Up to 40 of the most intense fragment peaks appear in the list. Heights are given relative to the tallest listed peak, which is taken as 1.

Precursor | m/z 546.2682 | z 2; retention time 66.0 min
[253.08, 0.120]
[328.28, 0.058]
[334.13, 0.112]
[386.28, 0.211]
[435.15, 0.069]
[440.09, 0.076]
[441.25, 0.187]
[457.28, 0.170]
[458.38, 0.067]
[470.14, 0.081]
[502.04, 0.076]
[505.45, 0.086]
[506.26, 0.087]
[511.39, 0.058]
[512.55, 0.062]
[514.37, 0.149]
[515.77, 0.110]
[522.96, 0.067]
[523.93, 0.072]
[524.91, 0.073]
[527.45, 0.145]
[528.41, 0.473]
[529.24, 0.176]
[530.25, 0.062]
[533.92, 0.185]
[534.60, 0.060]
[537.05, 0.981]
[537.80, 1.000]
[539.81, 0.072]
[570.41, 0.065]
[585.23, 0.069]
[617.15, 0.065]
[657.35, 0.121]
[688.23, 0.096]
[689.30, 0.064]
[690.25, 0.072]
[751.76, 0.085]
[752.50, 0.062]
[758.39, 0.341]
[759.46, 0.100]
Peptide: WM[Oxidation]TSLAPNR
Confidence in the match: 0.98
PTMs: oxidation on M2; Formula: C47H74N14O14S; Monoisotopic mass: 1090.5230 Da; Backbone bonds with an ion: 5 of 8; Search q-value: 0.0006; Observed mass: 1090.522 Da; Stretches of unproven order: W1-M2, P7-R9
Annotated peaks: b2 at 334.13 | y3 at 386.28 | b3 at 435.15 | y4 at 457.28 | y4 M+1 at 458.38 | precursor-H2O²⁺ at 537.05 | y5 at 570.41 | y6 at 657.35 | b6-H2O at 688.23 | y7 at 758.39 | y7 M+1 at 759.46

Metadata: Organism: Mus musculus. The proteins were cleaved with trypsin. Fragment spectra were generated by CID and measured on LTQ Orbitrap Velos. Fragment masses are of low resolution, good to about 0.5 m/z.